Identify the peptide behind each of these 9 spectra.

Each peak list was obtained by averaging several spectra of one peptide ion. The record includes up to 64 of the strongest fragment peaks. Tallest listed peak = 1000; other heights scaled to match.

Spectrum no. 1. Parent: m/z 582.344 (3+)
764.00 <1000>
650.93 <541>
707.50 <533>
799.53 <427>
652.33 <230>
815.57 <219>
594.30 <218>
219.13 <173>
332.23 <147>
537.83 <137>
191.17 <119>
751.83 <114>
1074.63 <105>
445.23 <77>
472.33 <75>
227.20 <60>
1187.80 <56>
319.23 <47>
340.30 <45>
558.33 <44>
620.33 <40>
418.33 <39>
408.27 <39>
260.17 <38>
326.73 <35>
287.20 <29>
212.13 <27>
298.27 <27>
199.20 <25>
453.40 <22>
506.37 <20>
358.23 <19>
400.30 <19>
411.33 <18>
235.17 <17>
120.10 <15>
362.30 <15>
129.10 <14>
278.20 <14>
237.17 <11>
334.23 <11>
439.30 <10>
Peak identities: 191.17 (a2+) | 219.13 (b2+) | 319.23 (y3+) | 326.73 (y6++) | 332.23 (b3+) | 408.27 (y7++) | 418.33 (y4+) | 445.23 (b4+) | 472.33 (y8++) | 537.83 (y9++) | 558.33 (b5+) | 594.30 (y10++) | 650.93 (y11++) | 652.33 (y6+) | 707.50 (y12++) | 764.00 (y13++) | 799.53 (y14++) | 815.57 (y7+) | 1074.63 (y9+) | 1187.80 (y10+)
Leading candidate: FALLLLMKYPHVTAK
P(correct): 99%
Close rivals: none in contention
Modified residues: none
Formula: C85H137N19O18S
Taxon: Rattus norvegicus

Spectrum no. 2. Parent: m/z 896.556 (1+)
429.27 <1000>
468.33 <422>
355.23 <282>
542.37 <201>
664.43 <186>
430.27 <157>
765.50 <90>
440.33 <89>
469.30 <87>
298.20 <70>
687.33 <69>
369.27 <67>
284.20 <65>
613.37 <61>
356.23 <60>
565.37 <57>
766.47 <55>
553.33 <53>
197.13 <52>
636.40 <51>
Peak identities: 197.13 (b2-H2O+) | 298.20 (b3-H2O+) | 355.23 (y3+) | 356.23 (y3+ M+1) | 429.27 (b4+) | 430.27 (b4+ M+1) | 468.33 (y4+) | 469.30 (y4+ M+1) | 542.37 (b5+) | 613.37 (b6+) | 664.43 (y6-H2O+) | 765.50 (y7-H2O+) | 766.47 (y7-H2O+ M+1)
Leading candidate: LTTLLAHK
P(correct): 90%
Close rivals: none in contention
Modified residues: none
Formula: C41H73N11O11
Taxon: Rattus norvegicus

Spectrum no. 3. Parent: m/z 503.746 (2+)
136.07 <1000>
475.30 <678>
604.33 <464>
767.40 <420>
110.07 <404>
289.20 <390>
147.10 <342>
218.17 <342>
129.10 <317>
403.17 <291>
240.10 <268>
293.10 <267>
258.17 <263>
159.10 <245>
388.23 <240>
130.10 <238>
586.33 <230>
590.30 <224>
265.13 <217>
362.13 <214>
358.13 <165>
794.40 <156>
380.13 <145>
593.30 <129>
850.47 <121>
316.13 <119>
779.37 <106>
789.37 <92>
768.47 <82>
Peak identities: 129.10 (y1-H2O+) | 136.07 (Y immonium) | 147.10 (y1+) | 218.17 (y2+) | 240.10 (b2+) | 289.20 (y3+) | 388.23 (y4+) | 403.17 (b3+) | 475.30 (y5+) | 586.33 (y6-H2O+) | 604.33 (y6+) | 767.40 (y7+) | 768.47 (y7+ M+1) | 789.37 (b7+)
Leading candidate: Q[Gln->pyro-Glu]QYESVAAK
P(correct): 99%
Close rivals: none in contention
Modified residues: cyclisation to pyroglutamate on Q1
Formula: C44H67N11O16
Taxon: Rattus norvegicus

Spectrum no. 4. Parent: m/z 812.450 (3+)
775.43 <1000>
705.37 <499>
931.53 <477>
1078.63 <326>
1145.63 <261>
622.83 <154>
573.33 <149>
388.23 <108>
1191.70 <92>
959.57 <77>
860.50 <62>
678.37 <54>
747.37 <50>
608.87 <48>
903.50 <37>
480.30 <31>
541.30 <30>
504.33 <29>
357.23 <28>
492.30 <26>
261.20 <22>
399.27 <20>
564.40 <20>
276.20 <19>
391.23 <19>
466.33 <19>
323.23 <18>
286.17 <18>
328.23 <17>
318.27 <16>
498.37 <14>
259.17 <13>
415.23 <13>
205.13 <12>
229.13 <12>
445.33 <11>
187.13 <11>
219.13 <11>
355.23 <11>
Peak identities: 357.23 (b3+) | 388.23 (y7++) | 480.30 (b8++) | 492.30 (y4+) | 504.33 (b4+) | 573.33 (y5-H2O+ or b10++) | 622.83 (b11++) | 678.37 (y6+) | 747.37 (b6+) | 775.43 (y7+) | 860.50 (b7+) | 931.53 (y9+) | 959.57 (b8+) | 1078.63 (y10+) | 1145.63 (b10+) | 1191.70 (y11+)
Leading candidate: KDLFKDLVADVIFGVPSVMVSR
P(correct): 99%
Close rivals: none in contention
Modified residues: none
Formula: C112H183N27O31S

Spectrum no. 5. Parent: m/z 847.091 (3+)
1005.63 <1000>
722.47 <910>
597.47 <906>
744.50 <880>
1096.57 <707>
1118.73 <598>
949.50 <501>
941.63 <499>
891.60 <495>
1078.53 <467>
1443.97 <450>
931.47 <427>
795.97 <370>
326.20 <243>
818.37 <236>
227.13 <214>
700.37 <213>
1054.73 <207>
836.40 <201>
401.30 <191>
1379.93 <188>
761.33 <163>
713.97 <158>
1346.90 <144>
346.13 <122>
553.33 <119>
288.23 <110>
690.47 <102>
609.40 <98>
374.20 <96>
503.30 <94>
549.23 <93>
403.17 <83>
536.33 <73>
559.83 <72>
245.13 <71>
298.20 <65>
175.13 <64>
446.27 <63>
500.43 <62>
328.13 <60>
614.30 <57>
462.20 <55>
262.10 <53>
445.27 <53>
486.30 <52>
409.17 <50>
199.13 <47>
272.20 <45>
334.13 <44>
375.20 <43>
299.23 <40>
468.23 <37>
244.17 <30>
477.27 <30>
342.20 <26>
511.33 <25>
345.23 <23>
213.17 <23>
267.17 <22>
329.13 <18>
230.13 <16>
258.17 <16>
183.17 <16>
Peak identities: 175.13 (y1+) | 199.13 (b2-H2O+) | 288.23 (y2+) | 346.13 (b3-H2O+) | 401.30 (y3+) | 403.17 (b4-H2O+) | 446.27 (y7++) | 500.43 (y4+) | 503.30 (y8++) | 559.83 (y9++) | 597.47 (y5+) | 609.40 (y10++) | 722.47 (y12++) | 744.50 (y6+) | 761.33 (b7-H2O+) | 795.97 (y13++) | 818.37 (b8-H2O+) | 836.40 (b8+) | 891.60 (y7+) | 931.47 (y16++ or b9-H2O+) | 949.50 (b9+) | 1005.63 (y8+) | 1078.53 (b10-H2O+) | 1096.57 (b10+) | 1118.73 (y9+) | 1346.90 (y11+) | 1443.97 (y12+)
Leading candidate: ESM[Oxidation]GEQTGLFPEVLNM[Oxidation]FPVLLR
P(correct): 99%
Close rivals: none in contention
Modified residues: oxidation on M3 and oxidation on M16
Formula: C113H179N27O35S2
Taxon: Rattus norvegicus

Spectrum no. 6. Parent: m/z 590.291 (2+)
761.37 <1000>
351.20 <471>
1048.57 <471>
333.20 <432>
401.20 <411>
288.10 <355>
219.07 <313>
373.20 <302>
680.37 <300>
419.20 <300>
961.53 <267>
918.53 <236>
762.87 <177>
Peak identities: 219.07 (b2+) | 288.10 (b3-H2O+) | 333.20 (y3+) | 401.20 (b4-H2O+) | 419.20 (b4+) | 761.37 (y7+) | 961.53 (y9+) | 1048.57 (y10+)
Leading candidate: MSSIPSMIGEK
P(correct): 90%
Close rivals: none in contention
Modified residues: none
Formula: C49H86N12O17S2

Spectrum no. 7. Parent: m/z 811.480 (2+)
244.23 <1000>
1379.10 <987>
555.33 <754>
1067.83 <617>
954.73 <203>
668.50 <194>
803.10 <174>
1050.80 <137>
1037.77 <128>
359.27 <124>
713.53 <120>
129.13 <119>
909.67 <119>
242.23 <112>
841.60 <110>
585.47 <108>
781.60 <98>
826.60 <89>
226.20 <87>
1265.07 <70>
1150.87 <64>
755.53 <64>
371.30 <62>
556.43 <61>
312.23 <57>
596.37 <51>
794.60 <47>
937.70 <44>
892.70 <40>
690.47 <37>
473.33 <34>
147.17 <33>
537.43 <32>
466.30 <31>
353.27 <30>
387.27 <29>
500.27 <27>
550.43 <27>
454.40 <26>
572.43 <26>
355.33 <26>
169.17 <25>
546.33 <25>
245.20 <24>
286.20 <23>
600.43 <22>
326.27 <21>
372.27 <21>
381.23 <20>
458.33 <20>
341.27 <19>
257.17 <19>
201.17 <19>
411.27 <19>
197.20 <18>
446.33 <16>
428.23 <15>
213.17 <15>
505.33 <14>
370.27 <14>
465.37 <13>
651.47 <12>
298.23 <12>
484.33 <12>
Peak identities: 129.13 (y1-H2O+) | 147.17 (y1+) | 226.20 (y2-H2O+) | 242.23 (b2+) | 244.23 (y2+) | 341.27 (y3-H2O+) | 353.27 (b3-H2O+) | 359.27 (y3+) | 371.30 (b3+) | 372.27 (b3+ M+1) | 454.40 (b4-H2O+) | 458.33 (y4+) | 537.43 (y5-H2O+) | 555.33 (y5+) | 556.43 (y5+ M+1) | 585.47 (b5+) | 651.47 (y6-NH3+) | 668.50 (y6+) | 713.53 (b6+) | 781.60 (y7+) | 841.60 (b7+) | 892.70 (y8-NH3+) | 909.67 (y8+) | 937.70 (b8-NH3+) | 954.73 (b8+) | 1037.77 (y9+) | 1050.80 (b9-NH3+) | 1067.83 (b9+) | 1150.87 (y10+) | 1379.10 (b12+)
Leading candidate: LKETLQQLLPVDPK
P(correct): 99%
Close rivals: none in contention
Modified residues: none
Formula: C74H128N18O22
Taxon: Rattus norvegicus

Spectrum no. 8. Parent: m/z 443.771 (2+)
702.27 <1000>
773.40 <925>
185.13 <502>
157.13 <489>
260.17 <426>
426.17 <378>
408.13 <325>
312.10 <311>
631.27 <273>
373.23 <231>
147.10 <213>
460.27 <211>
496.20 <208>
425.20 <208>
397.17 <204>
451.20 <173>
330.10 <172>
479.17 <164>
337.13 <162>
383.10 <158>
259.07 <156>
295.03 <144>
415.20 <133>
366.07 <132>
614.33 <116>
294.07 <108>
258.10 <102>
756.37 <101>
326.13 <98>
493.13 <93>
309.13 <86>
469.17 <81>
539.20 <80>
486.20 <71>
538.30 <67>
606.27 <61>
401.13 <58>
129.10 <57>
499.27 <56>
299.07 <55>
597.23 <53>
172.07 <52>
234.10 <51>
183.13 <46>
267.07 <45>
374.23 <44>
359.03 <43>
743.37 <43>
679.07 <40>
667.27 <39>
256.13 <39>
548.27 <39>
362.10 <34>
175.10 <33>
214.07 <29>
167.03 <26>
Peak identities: 129.10 (y1-H2O+) | 147.10 (y1+) | 157.13 (a2+) | 167.03 (b2-H2O+) | 185.13 (b2+) | 256.13 (b3+) | 259.07 (y5++) | 260.17 (y2+) | 373.23 (y3+) | 374.23 (y3+ M+1) | 460.27 (y4+) | 486.20 (a6+) | 496.20 (b6-H2O+) | 499.27 (y5-H2O+) | 614.33 (y6-NH3+) | 631.27 (y6+) | 702.27 (y7+) | 756.37 (y8-NH3+) | 773.40 (y8+)
Leading candidate: LAANGSILK
P(correct): 99%
Close rivals: none in contention
Modified residues: none
Formula: C39H71N11O12

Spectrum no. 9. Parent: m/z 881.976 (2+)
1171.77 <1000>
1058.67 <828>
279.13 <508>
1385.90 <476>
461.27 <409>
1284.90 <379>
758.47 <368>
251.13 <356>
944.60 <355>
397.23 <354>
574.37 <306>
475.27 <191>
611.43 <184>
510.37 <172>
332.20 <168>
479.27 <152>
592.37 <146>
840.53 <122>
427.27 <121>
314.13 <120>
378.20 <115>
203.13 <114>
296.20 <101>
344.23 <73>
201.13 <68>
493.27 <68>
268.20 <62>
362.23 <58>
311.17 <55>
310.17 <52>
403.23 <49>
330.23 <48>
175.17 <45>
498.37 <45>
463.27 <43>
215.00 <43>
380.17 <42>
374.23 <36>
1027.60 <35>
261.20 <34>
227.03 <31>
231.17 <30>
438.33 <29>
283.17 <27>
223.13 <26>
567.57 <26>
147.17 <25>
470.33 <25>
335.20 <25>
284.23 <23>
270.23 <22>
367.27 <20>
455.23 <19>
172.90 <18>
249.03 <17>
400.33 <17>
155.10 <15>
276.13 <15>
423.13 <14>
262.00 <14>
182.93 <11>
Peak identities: 147.17 (y1+) | 251.13 (a2+) | 261.20 (b2-H2O+) | 279.13 (b2+) | 310.17 (y2+) | 378.20 (b3+) | 380.17 (y3-NH3+) | 397.23 (y3+) | 461.27 (b4-H2O+) | 479.27 (b4+) | 493.27 (y4-NH3+) | 510.37 (y4+) | 574.37 (b5-H2O+) | 592.37 (b5+) | 611.43 (y5+) | 758.47 (y6+) | 840.53 (y7-NH3+) | 944.60 (y8+) | 1058.67 (y9+) | 1171.77 (y10+) | 1284.90 (y11+) | 1385.90 (y12+)
Leading candidate: FMVTILNSVFTISYK
P(correct): 99%
Close rivals: none in contention
Modified residues: none
Formula: C84H131N17O22S
Taxon: Rattus norvegicus

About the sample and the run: Material from Rattus norvegicus was analysed. Frag. method: CID. Fragment m/z values are accurate only to about 0.5.